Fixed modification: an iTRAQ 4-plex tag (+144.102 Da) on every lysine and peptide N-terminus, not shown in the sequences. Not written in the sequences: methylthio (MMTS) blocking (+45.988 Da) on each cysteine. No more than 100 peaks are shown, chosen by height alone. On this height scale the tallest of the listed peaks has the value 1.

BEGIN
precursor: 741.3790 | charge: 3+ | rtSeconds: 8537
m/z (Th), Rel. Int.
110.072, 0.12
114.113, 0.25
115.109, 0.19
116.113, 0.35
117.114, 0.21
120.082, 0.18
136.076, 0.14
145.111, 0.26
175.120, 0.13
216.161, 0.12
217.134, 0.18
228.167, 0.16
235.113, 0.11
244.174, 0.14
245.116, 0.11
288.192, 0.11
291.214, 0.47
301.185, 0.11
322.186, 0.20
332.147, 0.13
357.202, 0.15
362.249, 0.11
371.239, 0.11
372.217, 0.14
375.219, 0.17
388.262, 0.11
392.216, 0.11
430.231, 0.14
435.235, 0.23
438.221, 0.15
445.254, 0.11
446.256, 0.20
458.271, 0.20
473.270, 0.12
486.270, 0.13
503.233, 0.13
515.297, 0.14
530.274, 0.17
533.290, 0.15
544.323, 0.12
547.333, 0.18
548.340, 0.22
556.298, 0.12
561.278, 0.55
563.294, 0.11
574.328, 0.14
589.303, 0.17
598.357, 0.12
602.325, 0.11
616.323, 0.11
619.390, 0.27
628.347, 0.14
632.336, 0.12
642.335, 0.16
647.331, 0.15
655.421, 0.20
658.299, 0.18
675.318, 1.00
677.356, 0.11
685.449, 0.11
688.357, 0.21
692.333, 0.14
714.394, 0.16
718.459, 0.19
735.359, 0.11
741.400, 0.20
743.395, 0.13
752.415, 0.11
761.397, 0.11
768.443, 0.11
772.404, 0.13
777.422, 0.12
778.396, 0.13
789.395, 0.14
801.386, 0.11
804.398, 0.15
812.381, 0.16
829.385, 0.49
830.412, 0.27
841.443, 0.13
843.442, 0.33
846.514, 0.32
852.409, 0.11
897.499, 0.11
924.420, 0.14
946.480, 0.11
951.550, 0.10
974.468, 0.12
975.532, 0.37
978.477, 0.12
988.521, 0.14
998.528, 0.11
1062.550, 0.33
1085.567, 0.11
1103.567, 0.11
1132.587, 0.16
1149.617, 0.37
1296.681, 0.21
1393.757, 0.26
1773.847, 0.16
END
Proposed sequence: VMADNPGPFSSEQVAIIFR
Conf.: firm, 99%
Mods: only the fixed ones
Molecular formula: C97[13C]3H156N25[15N]O29S
Calculated monoisotopic mass: 2221.1323 Da
Precursor error: -7.7 ppm
Explained intensity: 37%
Source protein: Bifunctional chorismate mutase/prephenate dehydratase (DN052_02490, A0A2W1KHP9)
Observed mass: 2221.115 Da
Order taken from the database: P6-G7, S10-E12, A15-I17
Peak annotations:
114.113 → tag reporter
115.109 → tag reporter
116.113 → tag reporter
117.114 → tag reporter
120.082 → F immonium
175.120 → y1
244.174 → b1
322.186 → y2
357.202 → b2-H2O
375.219 → b2
446.256 → b3
561.278 → b4
619.390 → y5
647.331 → a5
658.299 → b5-NH3
675.318 → b5
688.357 → y12-H2O(2+)
718.459 → y6
812.381 → b7-NH3
829.385 → b7
846.514 → y7
1132.587 → y10-NH3
1149.617 → y10
1296.681 → y11
1393.757 → y12

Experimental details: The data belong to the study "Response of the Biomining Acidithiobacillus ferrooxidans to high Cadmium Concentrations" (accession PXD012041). The sample was sourced from Acidithiobacillus ferrooxidans ATCC 53993. The digesting enzyme was trypsin. Spectrometer: TripleTOF 5600.